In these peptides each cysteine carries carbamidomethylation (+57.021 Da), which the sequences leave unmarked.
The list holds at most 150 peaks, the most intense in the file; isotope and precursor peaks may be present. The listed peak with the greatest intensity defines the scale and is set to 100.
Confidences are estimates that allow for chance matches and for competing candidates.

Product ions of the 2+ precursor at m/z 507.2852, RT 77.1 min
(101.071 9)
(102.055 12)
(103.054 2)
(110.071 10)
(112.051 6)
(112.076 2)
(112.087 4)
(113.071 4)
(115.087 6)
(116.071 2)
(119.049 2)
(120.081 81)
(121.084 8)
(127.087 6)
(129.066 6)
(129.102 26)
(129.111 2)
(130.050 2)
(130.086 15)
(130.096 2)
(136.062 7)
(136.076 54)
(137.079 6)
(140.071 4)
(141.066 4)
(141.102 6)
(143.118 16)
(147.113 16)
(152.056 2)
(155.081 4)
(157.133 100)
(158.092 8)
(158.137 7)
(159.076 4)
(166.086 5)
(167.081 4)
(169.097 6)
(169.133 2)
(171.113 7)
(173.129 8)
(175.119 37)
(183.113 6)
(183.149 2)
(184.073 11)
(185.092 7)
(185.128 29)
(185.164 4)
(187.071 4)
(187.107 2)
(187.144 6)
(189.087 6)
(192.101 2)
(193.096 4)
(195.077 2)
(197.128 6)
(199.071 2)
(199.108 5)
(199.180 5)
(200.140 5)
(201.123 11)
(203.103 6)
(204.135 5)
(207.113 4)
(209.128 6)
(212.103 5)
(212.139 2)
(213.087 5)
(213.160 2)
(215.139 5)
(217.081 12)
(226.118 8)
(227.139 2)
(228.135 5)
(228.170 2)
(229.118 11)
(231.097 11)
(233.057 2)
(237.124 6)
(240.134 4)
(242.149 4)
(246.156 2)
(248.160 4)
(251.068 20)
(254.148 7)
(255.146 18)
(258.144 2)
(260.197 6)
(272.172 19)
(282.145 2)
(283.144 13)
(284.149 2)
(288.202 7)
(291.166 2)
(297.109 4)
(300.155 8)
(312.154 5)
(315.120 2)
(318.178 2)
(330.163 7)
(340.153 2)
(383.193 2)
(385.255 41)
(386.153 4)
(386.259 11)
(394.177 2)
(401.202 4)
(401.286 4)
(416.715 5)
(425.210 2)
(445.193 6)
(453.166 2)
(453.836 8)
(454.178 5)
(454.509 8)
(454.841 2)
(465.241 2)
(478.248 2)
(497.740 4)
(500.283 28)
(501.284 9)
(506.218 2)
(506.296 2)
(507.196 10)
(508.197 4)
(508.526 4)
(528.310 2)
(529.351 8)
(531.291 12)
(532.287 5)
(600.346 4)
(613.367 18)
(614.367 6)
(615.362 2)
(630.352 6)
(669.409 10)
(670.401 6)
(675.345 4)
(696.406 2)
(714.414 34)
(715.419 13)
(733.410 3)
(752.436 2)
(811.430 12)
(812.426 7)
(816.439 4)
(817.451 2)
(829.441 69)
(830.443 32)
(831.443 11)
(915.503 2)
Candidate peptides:
1. ALDTLDLPR [0.99]
Formula: C44H76N12O15
Calculated monoisotopic mass: 1012.5553 Da
Share of listed intensity explained: 42%
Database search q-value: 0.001
Measured neutral mass: 1012.556 Da
Stretches of unproven order: A1-L2
Fragment ions: 112.09 is imm R-NH3 | 157.13 is a2+ | 158.09 is y1-NH3+ | 158.14 is a2+ iso1 | 175.12 is y1+ | 185.13 is b2+ | 255.15 is y2-NH3+ | 272.17 is y2+ | 282.15 is b3-H2O+ | 300.16 is b3+ | 312.15 is int LDT-H2O | 330.16 is int LDT | 383.19 is b4-H2O+ | 385.26 is y3+ | 386.26 is y3+ iso1 | 401.20 is b4+ | 445.19 is int DTLD | 500.28 is y4+ | 501.28 is y4+ iso1 | 613.37 is y5+ | 614.37 is y5+ iso1 | 696.41 is y6-H2O+ | 714.41 is y6+ | 715.42 is y6+ iso1 | 811.43 is y7-H2O+ | 812.43 is y7-H2O+ iso1 | 829.44 is y7+ | 830.44 is y7+ iso1 | 831.44 is y7+ iso2

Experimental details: The analysed material came from Chlorella vulgaris. The study compares protein extraction from the green alga Chlorella vulgaris by classical microwave treatment and by a self-developed spark discharge (plasma), and looks at protein modifications to judge which method is gentler. Proteins were recovered from the supernatant and the pellet, processed either directly after treatment or after 2 h incubation on ice. Recorded for this sample: material: whole cells; treatment: spark discharge; extract: pellet; time: directly processed. Protease for the digest: trypsin. Fragmentation by HCD; spectra measured on Q Exactive.